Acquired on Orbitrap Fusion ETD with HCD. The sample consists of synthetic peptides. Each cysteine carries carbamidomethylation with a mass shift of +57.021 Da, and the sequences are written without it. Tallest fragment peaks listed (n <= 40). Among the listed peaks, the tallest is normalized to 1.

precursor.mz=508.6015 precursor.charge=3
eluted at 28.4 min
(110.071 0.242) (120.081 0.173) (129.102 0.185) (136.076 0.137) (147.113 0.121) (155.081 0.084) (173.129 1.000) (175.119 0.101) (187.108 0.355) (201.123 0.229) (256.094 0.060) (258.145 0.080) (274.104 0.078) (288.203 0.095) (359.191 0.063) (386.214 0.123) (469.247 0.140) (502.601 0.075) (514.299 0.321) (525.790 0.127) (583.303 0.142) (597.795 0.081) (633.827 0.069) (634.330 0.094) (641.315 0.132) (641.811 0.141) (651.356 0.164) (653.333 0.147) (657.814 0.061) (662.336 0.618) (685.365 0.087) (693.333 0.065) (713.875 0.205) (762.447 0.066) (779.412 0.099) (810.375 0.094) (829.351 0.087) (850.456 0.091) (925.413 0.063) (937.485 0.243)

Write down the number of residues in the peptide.
Length: 14 residues.

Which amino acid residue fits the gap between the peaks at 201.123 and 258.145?
Gap 57.022: glycine (G), residue mass 57.021.

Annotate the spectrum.
175.119 -> y1 +R | 288.203 -> y2 +L | 514.299 -> y4 +PE | 651.356 -> y5 +H | 779.412 -> y6 +Q | 850.456 -> y7 +A | 937.485 -> y8 +S | 469.247 -> y8^2 | 525.790 -> y9^2 +I | 583.303 -> y10^2 +D | 633.827 -> y11^2 +T | 662.336 -> y12^2 +G | 201.123 -> b2 +SI | 258.145 -> b3 +G | 359.191 -> b4 +T | 634.330 -> y5-NH3 | 653.333 -> y12-H2O^2 | 173.129 -> a2 | 502.601 -> prec-H2O^3 | 256.094 -> GTD-H2O internal | 274.104 -> GTD internal | 110.071 -> imm(H)

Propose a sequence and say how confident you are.
SIGTDISAQHPELR 99%

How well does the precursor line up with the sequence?
That is an error of +5.7 ppm, since the calculated m/z is 508.5986.